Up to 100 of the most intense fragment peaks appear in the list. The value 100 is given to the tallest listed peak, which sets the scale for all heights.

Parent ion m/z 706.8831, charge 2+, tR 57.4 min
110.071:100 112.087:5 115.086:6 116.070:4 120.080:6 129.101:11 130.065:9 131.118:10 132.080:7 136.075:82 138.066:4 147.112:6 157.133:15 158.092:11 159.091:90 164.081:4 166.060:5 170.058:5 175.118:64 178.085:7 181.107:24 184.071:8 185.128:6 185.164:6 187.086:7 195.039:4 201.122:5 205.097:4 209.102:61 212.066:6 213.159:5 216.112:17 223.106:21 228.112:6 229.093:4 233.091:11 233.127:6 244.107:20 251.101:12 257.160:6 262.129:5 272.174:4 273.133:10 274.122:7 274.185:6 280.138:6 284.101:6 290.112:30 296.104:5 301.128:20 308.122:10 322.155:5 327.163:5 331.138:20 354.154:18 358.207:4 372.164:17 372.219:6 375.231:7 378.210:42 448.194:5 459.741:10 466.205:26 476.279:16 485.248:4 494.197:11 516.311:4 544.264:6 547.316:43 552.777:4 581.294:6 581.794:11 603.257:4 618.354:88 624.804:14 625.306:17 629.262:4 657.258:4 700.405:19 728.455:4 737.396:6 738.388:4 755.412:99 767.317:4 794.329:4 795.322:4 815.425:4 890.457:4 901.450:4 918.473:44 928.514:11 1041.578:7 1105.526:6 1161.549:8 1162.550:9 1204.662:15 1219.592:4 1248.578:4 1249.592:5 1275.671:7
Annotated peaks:
  175.12 y1 +R
  700.41 y6
  815.43 y7 +D
  928.51 y8 +L
  1204.66 y10 +YL
  209.10 b2 +HA
  372.16 b3 +Y
  485.25 b4 +L
  158.09 y1-NH3
  354.15 b3-H2O
  181.11 a2
  110.07 imm(H)
  112.09 imm(R-NH3)
  136.08 imm(Y)
Peptide call: HAYLLDGQNLLR - very high, 99%
Molecular formula: C63H101N19O18; Theoretical neutral mass: 1411.7572 Da; Explained intensity: 29%; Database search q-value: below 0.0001; From protein: sulfate adenylyltransferase (cysNC, A0A0K2G723); Taxon: Nitrospira moscoviensis; Measured neutral mass: 1411.752 Da

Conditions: organism=Nitrospira moscoviensis. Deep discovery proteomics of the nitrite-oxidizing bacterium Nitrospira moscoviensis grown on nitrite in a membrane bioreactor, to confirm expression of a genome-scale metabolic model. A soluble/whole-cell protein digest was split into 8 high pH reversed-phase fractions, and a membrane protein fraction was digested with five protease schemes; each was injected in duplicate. Recorded for this sample: run type: fraction series; strain: M-1; genome: NZ_CP011801.1; material: cells; medium: NOB mineral salts medium with nitrite; setting: membrane bioreactor, steady state; extract: soluble protein fraction, high pH reversed-phase fractionated; fraction: high pH fraction 6. Peptides were produced with trypsin as the protease. These spectra were measured on Q Exactive.